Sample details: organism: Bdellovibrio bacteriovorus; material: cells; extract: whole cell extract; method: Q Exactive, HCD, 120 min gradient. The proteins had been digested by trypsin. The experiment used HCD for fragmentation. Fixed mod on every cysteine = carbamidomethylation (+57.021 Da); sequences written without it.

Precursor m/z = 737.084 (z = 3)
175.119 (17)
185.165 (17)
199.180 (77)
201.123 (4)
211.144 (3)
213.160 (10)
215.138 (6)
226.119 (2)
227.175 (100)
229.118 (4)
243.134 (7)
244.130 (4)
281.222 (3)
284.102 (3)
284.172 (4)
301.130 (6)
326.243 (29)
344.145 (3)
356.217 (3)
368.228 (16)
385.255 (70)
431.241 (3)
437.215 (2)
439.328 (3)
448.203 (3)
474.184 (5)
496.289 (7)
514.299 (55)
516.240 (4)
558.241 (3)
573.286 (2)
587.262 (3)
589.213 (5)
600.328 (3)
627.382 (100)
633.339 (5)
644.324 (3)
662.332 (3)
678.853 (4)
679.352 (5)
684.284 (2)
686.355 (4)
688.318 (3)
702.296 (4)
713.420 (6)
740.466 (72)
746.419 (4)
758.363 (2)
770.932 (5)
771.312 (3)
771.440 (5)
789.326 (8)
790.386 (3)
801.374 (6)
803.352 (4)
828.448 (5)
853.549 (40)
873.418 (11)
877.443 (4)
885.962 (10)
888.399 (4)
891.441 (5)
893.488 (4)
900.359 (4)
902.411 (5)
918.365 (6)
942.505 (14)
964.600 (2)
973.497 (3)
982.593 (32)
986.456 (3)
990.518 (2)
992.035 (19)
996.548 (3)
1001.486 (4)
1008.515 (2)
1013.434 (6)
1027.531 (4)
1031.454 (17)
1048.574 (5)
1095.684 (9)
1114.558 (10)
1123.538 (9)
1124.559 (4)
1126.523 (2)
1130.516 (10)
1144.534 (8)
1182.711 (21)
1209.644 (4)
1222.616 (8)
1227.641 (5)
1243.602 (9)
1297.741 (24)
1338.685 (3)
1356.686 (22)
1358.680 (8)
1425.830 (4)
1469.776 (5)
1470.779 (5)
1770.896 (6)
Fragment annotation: 175.119: y1, 385.255: y3, 514.299: y4, 627.382: y5, 740.466: y6, 853.549: y7, 982.593: y8, 1095.684: y9, 1182.711: y10, 1297.741: y11, 1425.830: y12, 713.420: y12++, 770.932: y13++, 828.448: y14++, 1770.896: y15, 885.962: y15++, 942.505: y16++, 992.035: y17++, 1048.574: y18++, 227.175: b2, 326.243: b3, 439.328: b4, 1027.531: b9, 1114.558: b10, 1227.641: b11, 1356.686: b12, 678.853: b12++, 1469.776: b13, 368.228: y3-NH3, 496.289: y4-H2O, 877.443: y15-NH3++, 1209.644: b11-H2O, 1338.685: b12-H2O, 199.180: a2, 185.165: LV-CO internal, 201.123: SL internal, 211.144: PL internal, 213.160: LV internal, 215.138: LE-CO internal, 229.118: ID internal, 243.134: LE internal, 244.130: DK internal, 344.145: IDD internal, 356.217: LEI internal, 474.184: DDDK internal, 679.352: b12++ iso1, 771.440: y13++ iso1, 1470.779: b13 iso1
ID: ILVIDDDKDSLEILLEPLR
Probability: 99%
Molecular formula: C99H169N23O33; Calculated monoisotopic mass: 2208.2253 Da; Explained intensity: 79%; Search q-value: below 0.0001; Neutral mass: 2208.230 Da
Apparently also in the isolation window: YHFTIQTVVDDFLTTFHK [z=3] - 284.172: y2, 301.130: b2, 431.241: y3, 633.339: y5, 662.332: b5, 746.419: y6, 790.386: b6, 891.441: b7, 893.488: y7, 1008.515: y8, 1123.538: y9, 1222.616: y10